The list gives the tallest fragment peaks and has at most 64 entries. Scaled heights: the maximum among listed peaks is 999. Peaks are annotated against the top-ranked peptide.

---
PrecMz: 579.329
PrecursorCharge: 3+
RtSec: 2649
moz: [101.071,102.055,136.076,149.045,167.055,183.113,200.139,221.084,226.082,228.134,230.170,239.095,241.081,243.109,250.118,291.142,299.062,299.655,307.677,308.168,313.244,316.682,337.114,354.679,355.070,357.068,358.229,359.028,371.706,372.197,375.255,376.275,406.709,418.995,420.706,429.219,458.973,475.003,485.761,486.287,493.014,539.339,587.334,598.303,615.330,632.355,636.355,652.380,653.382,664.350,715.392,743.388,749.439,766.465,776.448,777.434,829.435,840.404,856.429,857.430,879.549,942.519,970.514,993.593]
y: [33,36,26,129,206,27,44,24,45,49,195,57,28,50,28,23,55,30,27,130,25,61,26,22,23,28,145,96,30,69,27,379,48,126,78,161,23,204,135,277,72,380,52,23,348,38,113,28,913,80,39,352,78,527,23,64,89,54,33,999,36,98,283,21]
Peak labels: 376.275 y1 +K[TMT6plex], 539.339 y2 +Y, 653.382 y3 +N, 766.465 y4 +I, 879.549 y5 +I, 993.593 y6 +N, 358.229 b1 +[TMT6plex]-Q, 486.287 b2 +Q, 615.330 b3 +E, 743.388 b4 +Q, 857.430 b5 +N, 970.514 b6 +I, 636.355 y3-NH3, 749.439 y4-NH3, 598.303 b3-NH3, 840.404 b5-NH3, 587.334 a3, 715.392 a4, 829.435 a5, 942.519 a6, 200.139 internal NI-CO, 228.134 internal NI, 243.109 internal QN, 101.071 Q immonium, 102.055 E immonium, 136.076 Y immonium, 230.170 tag ion
Rank 1: [TMT6plex]-QQEQNIINYK[TMT6plex]
Match confidence: 0.99
Not ruled out: none
Modified residues: a TMT 6/10/11-plex tag on the N-terminus and a TMT 6/10/11-plex tag on K10; Calculated mass: 1734.9670 Da; Backbone bonds with an ion: 9 of 9; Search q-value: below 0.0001; Protein: Alpha-actinin-3 (Actn3, O88990); Protein positions: 686-695; Species: Mus musculus; Precursor neutral mass: 1734.965 Da; Order not shown by the fragments: none

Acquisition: Sample organism: Mus musculus. The sample: strain: C57BL/6J; material: quadriceps muscle; extract: TiO2 phosphopeptide enrichment (acetyl-lysine flow-through); sex: female; mixed groups: young, aged, aged + Corylin, pooled reference. enzyme=trypsin. Recorded on Orbitrap Fusion Lumos.